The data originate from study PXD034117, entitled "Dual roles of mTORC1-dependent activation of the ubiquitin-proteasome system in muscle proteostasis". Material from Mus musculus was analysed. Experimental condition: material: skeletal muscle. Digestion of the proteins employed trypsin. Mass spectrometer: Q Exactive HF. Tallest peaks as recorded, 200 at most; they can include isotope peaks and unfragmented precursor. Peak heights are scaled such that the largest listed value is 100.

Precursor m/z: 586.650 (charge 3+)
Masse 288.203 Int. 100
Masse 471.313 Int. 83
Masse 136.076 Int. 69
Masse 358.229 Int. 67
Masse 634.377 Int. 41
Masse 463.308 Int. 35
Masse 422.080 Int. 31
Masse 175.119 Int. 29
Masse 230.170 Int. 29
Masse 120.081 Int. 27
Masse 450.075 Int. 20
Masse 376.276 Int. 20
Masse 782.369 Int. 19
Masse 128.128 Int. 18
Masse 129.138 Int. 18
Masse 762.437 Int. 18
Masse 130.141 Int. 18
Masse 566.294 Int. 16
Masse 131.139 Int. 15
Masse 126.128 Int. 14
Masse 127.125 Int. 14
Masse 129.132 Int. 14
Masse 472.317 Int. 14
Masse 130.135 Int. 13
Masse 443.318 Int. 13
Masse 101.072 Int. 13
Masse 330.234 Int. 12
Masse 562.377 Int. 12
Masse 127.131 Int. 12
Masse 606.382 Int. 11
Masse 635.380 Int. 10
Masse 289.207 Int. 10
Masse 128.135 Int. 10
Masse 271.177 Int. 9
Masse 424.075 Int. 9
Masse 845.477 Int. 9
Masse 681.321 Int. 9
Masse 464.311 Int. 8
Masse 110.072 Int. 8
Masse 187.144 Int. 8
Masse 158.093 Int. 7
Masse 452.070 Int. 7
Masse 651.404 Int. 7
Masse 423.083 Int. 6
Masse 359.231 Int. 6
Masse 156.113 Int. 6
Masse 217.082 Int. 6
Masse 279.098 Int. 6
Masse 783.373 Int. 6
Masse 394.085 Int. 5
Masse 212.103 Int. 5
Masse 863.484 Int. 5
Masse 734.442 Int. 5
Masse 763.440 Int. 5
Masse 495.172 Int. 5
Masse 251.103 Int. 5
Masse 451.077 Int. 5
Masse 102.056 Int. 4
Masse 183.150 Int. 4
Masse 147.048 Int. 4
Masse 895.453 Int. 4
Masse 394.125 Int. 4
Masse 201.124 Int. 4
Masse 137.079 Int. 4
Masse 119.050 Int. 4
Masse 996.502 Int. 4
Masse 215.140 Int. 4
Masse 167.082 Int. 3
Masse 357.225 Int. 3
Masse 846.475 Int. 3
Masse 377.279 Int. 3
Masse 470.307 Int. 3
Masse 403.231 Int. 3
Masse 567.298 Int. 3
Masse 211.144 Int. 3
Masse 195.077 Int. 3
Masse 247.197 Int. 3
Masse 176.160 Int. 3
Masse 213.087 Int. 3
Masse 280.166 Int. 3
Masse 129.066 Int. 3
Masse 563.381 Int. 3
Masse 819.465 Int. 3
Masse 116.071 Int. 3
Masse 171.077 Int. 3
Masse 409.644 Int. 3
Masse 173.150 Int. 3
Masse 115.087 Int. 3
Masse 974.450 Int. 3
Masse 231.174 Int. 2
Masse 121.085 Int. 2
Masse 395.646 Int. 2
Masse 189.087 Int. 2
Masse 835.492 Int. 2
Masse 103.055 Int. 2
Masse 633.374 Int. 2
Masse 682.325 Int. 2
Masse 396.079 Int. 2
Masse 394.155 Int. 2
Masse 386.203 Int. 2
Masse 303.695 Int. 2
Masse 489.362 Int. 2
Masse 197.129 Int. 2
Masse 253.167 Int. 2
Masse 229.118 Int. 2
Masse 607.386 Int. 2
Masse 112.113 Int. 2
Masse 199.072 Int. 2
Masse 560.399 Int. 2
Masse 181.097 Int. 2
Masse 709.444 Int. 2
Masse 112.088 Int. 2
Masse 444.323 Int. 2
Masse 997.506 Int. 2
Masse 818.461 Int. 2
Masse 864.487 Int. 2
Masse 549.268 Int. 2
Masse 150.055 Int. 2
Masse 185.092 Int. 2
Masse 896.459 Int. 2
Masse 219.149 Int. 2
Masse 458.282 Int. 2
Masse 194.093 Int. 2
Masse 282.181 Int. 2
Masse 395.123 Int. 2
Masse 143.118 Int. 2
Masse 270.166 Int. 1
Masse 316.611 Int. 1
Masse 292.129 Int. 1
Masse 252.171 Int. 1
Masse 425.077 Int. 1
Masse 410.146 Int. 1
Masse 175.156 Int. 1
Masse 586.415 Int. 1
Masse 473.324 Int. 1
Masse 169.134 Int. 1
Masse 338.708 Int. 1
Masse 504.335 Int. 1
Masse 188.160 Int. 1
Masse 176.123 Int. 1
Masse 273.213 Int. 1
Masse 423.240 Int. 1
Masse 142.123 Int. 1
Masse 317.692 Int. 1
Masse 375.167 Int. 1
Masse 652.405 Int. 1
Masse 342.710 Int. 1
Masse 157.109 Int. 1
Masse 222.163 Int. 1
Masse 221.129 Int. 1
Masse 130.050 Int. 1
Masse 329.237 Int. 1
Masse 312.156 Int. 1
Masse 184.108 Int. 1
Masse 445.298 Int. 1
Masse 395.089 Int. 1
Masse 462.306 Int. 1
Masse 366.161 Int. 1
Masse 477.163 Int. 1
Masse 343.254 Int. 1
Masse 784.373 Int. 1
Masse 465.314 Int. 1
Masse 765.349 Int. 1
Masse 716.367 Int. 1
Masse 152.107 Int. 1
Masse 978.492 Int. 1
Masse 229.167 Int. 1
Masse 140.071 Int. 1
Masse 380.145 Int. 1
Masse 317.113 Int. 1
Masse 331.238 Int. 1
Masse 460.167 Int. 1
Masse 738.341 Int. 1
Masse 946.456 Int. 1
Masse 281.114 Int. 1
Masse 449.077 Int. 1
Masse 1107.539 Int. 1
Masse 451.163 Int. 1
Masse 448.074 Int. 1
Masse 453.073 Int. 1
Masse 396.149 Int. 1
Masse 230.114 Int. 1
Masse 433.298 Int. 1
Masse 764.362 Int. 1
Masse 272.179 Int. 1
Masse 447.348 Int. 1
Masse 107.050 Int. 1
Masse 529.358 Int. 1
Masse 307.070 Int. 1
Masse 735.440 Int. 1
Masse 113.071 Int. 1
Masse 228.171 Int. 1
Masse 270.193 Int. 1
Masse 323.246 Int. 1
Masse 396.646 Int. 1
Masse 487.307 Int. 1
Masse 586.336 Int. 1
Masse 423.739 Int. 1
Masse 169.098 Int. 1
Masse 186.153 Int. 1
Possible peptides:
1. [+229.1629]-QLYQTLTDYDIR, 99%
Mods: a TMT 6/10/11-plex tag on the N-terminus
Molecular formula: C76[13C]4H125N18[15N]O25
Matched intensity: 69%
Protein match: Casein kinase II subunit alpha (Csnk2a1, Q60737)
Residues: 123-134
Protein's organism: Mus musculus
Fragment ions: [(288.203, "y2"), (471.313, "b2"), (136.076, "immonium Y"), (358.229, "b1"), (634.377, "b3"), (175.119, "y1"), (230.170, "cleaved tag"), (782.369, "y6"), (128.128, "tag reporter"), (129.138, "tag reporter"), (762.437, "b4"), (130.141, "tag reporter"), (566.294, "y4"), (131.139, "tag reporter"), (126.128, "tag reporter"), (127.125, "tag reporter"), (129.132, "tag reporter"), (472.317, "b2 M+1"), (130.135, "tag reporter"), (443.318, "a2"), (101.072, "immonium Q"), (330.234, "a1"), (127.131, "tag reporter"), (606.382, "a3"), (635.380, "b3 M+1"), (289.207, "y2 M+1"), (128.135, "tag reporter"), (271.177, "y2-NH3"), (845.477, "b5-H2O"), (681.321, "y5"), (187.144, "int TL-CO"), (158.093, "y1-NH3"), (359.231, "b1 M+1"), (217.082, "int TD"), (279.098, "int DY"), (783.373, "y6 M+1"), (212.103, "int QT-H2O"), (863.484, "b5"), (734.442, "a4"), (763.440, "b4 M+1"), (495.172, "int TDYD"), (251.103, "int DY-CO"), (895.453, "y7"), (394.125, "int DYD"), (201.124, "int DI-CO"), (137.079, "immonium Y M+1"), (996.502, "y8"), (215.140, "int TL"), (846.475, "b5-H2O M+1"), (403.231, "y3"), (567.298, "y4 M+1"), (231.174, "cleaved tag M+1"), (189.087, "int TD-CO"), (835.492, "a5"), (682.325, "y5 M+1"), (386.203, "y3-NH3"), (197.129, "int TL-H2O"), (229.118, "int DI"), (607.386, "a3 M+1"), (199.072, "int TD-H2O"), (112.088, "immonium R-NH3"), (444.323, "a2 M+1"), (997.506, "y8 M+1"), (864.487, "b5 M+1"), (549.268, "y4-NH3"), (896.459, "y7 M+1"), (292.129, "int YQ"), (473.324, "b2 M+2"), (176.123, "y1 M+1"), (157.109, "y1-H2O"), (784.373, "y6 M+2"), (765.349, "y6-NH3"), (978.492, "y8-H2O"), (380.145, "int TDY"), (331.238, "a1 M+1"), (1107.539, "y9-NH3"), (230.114, "int QT"), (764.362, "y6-H2O"), (272.179, "y2-NH3 M+1"), (735.440, "a4 M+1"), (270.193, "y2-H2O")]